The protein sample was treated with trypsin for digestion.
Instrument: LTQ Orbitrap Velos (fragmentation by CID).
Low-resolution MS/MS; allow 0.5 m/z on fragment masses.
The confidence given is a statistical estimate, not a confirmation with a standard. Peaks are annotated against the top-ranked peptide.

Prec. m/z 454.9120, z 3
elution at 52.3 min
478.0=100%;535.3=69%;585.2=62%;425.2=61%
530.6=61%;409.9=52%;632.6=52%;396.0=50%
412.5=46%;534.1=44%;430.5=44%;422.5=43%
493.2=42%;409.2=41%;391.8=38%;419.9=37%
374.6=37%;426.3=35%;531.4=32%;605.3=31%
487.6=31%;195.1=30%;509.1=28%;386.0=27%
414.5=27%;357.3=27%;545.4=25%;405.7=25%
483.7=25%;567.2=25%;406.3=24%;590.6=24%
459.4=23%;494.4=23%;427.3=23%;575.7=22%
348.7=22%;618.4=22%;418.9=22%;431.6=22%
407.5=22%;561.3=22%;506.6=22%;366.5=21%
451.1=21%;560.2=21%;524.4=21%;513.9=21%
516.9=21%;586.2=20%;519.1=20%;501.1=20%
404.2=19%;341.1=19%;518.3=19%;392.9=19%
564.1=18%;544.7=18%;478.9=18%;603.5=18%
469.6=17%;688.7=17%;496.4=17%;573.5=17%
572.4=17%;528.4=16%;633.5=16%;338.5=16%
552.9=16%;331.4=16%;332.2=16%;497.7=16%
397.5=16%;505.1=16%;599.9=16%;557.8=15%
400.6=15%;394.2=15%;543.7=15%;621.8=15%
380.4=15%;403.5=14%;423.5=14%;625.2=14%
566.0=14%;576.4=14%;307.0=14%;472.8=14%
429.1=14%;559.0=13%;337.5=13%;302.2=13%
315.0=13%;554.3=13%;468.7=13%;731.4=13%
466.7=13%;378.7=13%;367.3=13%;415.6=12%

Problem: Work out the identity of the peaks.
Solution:
331.4: y3 +VGR
545.4: y5 +TL
632.6: y6 +S
478.0: y9 2+ +HGK
535.3: y10 2+ +D
585.2: y11 2+ +V
195.1: b2 +GH
302.2: b6 2+
731.4: b7 +K
516.9: b10 2+ +STL
409.2: b4 or y8 2+
633.5: y6 M+1

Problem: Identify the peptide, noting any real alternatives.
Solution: {"GHVDHGKSTLVGR": "95%"}

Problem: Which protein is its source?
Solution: Elongation factor 1-alpha (tuf, A0A6C0USX6), residues 13 to 25 (shared; other genes: 1).